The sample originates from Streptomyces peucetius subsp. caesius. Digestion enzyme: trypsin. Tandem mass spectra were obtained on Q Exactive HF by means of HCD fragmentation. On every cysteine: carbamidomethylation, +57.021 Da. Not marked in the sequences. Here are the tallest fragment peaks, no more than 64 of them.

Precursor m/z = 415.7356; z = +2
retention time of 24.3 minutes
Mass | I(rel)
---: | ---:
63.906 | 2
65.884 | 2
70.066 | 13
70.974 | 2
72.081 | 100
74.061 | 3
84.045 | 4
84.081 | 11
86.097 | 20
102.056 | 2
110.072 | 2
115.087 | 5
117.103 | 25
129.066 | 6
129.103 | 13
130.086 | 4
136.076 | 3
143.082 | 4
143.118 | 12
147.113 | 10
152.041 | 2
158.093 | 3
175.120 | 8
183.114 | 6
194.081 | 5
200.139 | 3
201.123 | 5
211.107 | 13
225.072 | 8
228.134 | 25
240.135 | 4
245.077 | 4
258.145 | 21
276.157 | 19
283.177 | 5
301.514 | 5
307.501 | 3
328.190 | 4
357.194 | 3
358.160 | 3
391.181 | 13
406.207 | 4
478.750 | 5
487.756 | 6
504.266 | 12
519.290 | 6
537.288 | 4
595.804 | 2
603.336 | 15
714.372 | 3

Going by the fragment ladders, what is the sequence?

A neutral mass of 829.457 Da follows from the precursor at m/z 415.7356 with charge 2+.

y-ion ladder, read starting at the C-terminus, from H2O plus a proton (19.018):
y1 147.113: +128.095 = K
y2 276.157: +129.044 = E
y3 391.181: +115.024 = D
y4 504.266: +113.085 = L/I
y5 603.336: +99.070 = V
Taking the last y ion from MH+ leaves 227.13 = tentatively A + R, or L/I + N, or Q + V, order unknown

The steps fix (227.13 Da)VLDEK, where a mass stands for residues that they leave open. L stands for leucine or isoleucine, which have the same mass.

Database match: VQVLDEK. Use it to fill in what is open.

227.13 = VQ (calculated 227.127)
The peptide's calculated mass is 829.455 Da.

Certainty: 99%
Fragment matches: imm. V (72.081), imm. E-18 (84.045), imm. K-17 (84.081), imm. L/I (86.097), imm. E (102.056), y1-18 (129.103), y1-17 (130.086), y1 (147.113), a2 (200.139), b2-17 (211.107), b2 (228.134), int DE (245.077), y2-18 (258.145), y2 (276.157), y6-18^2+ (357.194), int LDE (358.160), y3 (391.181), y4 (504.266), y5 (603.336), y6-17 (714.372)